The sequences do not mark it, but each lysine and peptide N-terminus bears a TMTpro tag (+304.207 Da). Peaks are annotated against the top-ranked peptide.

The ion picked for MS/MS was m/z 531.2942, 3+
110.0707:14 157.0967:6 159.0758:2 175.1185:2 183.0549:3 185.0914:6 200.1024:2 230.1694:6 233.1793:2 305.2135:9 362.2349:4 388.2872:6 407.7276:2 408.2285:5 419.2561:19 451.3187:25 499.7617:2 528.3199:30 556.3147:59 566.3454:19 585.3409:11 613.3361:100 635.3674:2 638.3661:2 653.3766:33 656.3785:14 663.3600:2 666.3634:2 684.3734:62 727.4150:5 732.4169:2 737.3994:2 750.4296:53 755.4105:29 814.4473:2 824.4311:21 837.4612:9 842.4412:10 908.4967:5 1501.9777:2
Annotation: y1 +K (451.3187), y2 +D (566.3454), y3 +S (653.3766), y4 +P (750.4296), y5 +S (837.4612), y6 +A (908.4967), b1 +G (362.2349), b2 +G (419.2561), b3 +H (556.3147), b4 +G (613.3361), b5 +A (684.3734), b6 +A (755.4105), b7 +S (842.4412), y3-H2O (635.3674), y4-H2O (732.4169), b5-H2O (666.3634), b6-H2O (737.3994), b7-H2O (824.4311), a3 (528.3199), a4 (585.3409), a5 (656.3785), a6 (727.4150), a7 (814.4473), SP-CO internal (157.0967), AS internal (159.0758), SP internal (185.0914), GAA internal (200.1024), imm H (110.0707), intact tag (305.2135)
Call: GGHGAASPSDK
Assignment confidence: 99%
Modified residues: only the fixed ones
Elemental formula: C55[13C]14H112N16[15N]4O22
Precursor error: -0.2 ppm
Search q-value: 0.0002
Source protein: Cytoskeleton-associated protein 4 (Ckap4, Q8BMK4)
Residues: 11-21
Species: Mus musculus
Measured neutral mass: 1590.861 Da
Residues the ladder does not order: none

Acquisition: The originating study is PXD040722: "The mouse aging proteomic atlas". Sampled organism(s): Mus musculus. Sample conditions: strain: C57BL/6J; genotype: wild type; mixed in run: ages 6, 15, 24 and 30 months. Digest: trypsin. Instrument: Orbitrap Fusion Lumos.